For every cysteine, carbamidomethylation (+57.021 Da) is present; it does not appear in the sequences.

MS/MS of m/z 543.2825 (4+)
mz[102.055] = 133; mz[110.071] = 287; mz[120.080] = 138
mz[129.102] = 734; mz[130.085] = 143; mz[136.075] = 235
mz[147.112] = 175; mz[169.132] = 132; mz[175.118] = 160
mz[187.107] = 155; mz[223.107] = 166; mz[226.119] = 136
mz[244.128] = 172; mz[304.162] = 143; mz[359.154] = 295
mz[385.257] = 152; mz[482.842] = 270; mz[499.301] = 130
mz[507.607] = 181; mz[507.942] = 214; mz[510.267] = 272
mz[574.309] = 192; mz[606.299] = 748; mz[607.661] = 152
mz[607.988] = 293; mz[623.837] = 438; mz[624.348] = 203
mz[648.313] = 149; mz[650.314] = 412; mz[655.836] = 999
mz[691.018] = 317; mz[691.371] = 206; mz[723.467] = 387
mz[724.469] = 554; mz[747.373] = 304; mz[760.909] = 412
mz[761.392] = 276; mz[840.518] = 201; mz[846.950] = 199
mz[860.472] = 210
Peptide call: VSYKGDPIVQHRPM(ox)LEER
ID confidence: secure
Modified residues: oxidation on M14
Intensity explained: 48%
Bonds covered: 9 of 17
Protein: Signal transducer and activator of transcription 3 (STAT3, P40763)
Residues the ladder does not order: K4-D6, Q10-E16
Matched peaks:
mz,ion
175.118,y1
304.162,y2
606.299,y9^2
655.836,y10^2
760.909,y12^2
507.607,y12^3
607.661,y15^3
691.018,y17^3
187.107,b2
650.314,b6
747.373,b7
623.837,y10-64^2
102.055,immonium E
110.071,immonium H
136.075,immonium Y
507.942,y12^3 iso1

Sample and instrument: Organism(s): Homo sapiens. Enzymatic digestion was performed using trypsin. The spectra were recorded with HCD fragmentation.